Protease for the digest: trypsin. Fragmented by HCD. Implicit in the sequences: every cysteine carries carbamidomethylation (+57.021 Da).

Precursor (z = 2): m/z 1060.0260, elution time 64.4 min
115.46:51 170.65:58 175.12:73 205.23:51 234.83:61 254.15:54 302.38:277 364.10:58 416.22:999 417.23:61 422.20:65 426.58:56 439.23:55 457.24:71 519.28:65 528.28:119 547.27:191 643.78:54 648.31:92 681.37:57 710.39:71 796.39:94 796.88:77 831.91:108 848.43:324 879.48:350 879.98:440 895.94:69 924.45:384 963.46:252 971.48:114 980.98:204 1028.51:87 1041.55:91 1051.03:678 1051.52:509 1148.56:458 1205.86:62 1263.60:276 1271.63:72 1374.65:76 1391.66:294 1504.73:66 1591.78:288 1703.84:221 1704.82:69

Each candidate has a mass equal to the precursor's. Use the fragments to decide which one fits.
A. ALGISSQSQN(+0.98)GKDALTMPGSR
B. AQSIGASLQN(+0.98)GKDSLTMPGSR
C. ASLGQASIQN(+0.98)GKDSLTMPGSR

Result: C, ASLGQASIQN(+0.98)GKDSLTMPGSR. Number of matched b and y ions: 5 for A, 19 for B and 22 for C.

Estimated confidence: 99%
Annotated peaks: 175.12 [y1], 416.22 [y4], 547.27 [y5], 648.31 [y6], 848.43 [y8], 963.46 [y9], 1148.56 [y11], 1263.60 [y12], 1391.66 [y13], 1504.73 [y14], 1591.78 [y15], 796.39 [y15++], 831.91 [y16++], 895.94 [y17++], 924.45 [y18++], 980.98 [y19++], 457.24 [b5], 528.28 [b6], 971.48 [b10], 1028.51 [b11], 1271.63 [b13], 1703.84 [b17], 1374.65 [y13-NH3], 254.15 [b3-H2O], 439.23 [b5-H2O], 710.39 [b8-H2O], 1051.03 [precursor-H2O++], 1051.52 [precursor-NH3++]